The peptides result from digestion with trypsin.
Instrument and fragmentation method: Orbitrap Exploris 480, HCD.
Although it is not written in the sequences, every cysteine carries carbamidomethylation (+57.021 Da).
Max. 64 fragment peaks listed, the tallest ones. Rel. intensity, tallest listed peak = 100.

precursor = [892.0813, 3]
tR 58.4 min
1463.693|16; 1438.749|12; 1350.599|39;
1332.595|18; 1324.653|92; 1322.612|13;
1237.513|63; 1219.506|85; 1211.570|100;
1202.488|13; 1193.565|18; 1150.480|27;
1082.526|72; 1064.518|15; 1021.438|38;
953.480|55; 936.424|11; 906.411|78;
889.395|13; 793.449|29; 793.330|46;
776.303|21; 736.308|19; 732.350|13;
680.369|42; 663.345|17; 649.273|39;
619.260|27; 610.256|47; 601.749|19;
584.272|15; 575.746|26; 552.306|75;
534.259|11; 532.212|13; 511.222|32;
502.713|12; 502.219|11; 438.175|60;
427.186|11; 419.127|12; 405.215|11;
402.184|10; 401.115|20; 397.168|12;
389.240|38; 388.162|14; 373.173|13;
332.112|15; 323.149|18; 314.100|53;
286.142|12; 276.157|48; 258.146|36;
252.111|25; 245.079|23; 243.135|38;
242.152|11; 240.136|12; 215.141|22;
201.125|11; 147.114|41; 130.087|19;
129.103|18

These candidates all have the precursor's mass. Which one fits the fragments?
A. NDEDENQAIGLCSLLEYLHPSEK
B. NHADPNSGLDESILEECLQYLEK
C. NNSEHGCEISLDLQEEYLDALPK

The answer is B. Match counts for b and y ions: 2 for A, 27 for B and 1 for C.

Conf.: 99%
Labelled peaks:
| m/z | ion |
|---|---|
| 129.103 | y1-H2O |
| 130.087 | y1-NH3 |
| 147.114 | y1 |
| 201.125 | internal SI |
| 215.141 | internal LE-CO |
| 242.152 | internal LQ |
| 243.135 | internal LE |
| 245.079 | internal DE |
| 252.111 | b2 |
| 258.146 | y2-H2O |
| 276.157 | y2 |
| 286.142 | internal GLD |
| 314.100 | internal DES-H2O |
| 323.149 | b3 |
| 332.112 | internal DES |
| 373.173 | internal SGLD |
| 388.162 | b8-H2O^2+ |
| 389.240 | y3 |
| 397.168 | b8^2+ |
| 401.115 | internal EEC-H2O |
| 402.184 | internal CLQ |
| 405.215 | internal LQY |
| 419.127 | internal EEC |
| 438.175 | b4 |
| 502.219 | b10-H2O^2+ |
| 502.713 | b10-NH3^2+ |
| 511.222 | b10^2+ |
| 532.212 | internal LEEC |
| 534.259 | internal QYLE |
| 552.306 | y4 |
| 575.746 | b11^2+ |
| 584.272 | internal PNSGLD |
| 610.256 | b12-H2O^2+ |
| 619.260 | b12^2+ |
| 649.273 | b6 |
| 663.345 | y5-NH3 |
| 680.369 | y5 |
| 732.350 | b14^2+ |
| 736.308 | b7 |
| 776.303 | b8-NH3 |
| 793.330 | b8 |
| 793.449 | y6 |
| 889.395 | b9-NH3 |
| 906.411 | b9 |
| 953.480 | y7 |
| 1021.438 | b10 |
| 1064.518 | y8-H2O |
| 1082.526 | y8 |
| 1150.480 | b11 |
| 1193.565 | y9-H2O |
| 1211.570 | y9 |
| 1219.506 | b12-H2O |
| 1237.513 | b12 |
| 1322.612 | a13 |
| 1324.653 | y10 |
| 1332.595 | b13-H2O |
| 1350.599 | b13 |
| 1463.693 | b14 |